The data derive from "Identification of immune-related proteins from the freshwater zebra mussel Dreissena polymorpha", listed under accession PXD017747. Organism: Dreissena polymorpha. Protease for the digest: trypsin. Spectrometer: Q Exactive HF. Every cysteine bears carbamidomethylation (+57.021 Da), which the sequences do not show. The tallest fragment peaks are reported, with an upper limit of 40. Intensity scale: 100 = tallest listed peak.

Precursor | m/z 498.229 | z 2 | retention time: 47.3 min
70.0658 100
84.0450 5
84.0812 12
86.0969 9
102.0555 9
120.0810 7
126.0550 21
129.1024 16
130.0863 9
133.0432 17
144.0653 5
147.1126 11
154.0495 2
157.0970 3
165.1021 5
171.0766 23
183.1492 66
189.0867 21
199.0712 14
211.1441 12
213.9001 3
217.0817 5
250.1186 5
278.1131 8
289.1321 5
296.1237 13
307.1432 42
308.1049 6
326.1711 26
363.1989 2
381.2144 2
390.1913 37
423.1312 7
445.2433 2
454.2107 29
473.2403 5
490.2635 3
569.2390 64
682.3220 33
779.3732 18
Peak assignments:
70.0658 P immonium
183.1492 internal-PI-CO
569.2390 y4
307.1432 y2
390.1913 y6++
682.3220 y5
454.2107 y3
326.1711 internal-PID
189.0867 a2
779.3732 y6
133.0432 C(cam) immonium
129.1024 y1-H2O
199.0712 b2-H2O
296.1237 b3-H2O
84.0812 K-NH3 immonium
211.1441 internal-PI
147.1126 y1
102.0555 a1
86.0969 L/I immonium
130.0863 y1-NH3
423.1312 internal-DFC
120.0810 F immonium
308.1049 internal-FC
473.2403 internal-PIDF
84.0450 E-H2O immonium
289.1321 y2-H2O
217.0817 b2
Assignment: ESPIDFCK, almost certain
PTMs: only the fixed ones | Chemical formula: C43H66N10O15S | Theoretical neutral mass: 994.4430 Da | Bonds covered: 6 of 7 | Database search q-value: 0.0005 | From protein: Sushi, von Willebrand factor type A, EGF and pentraxin domain-containing protein 1 (DPMN_082738, A0A9D3Y9T2) | Protein positions: 1587-1594 | Taxon: Dreissena polymorpha | Precursor neutral mass: 994.443 Da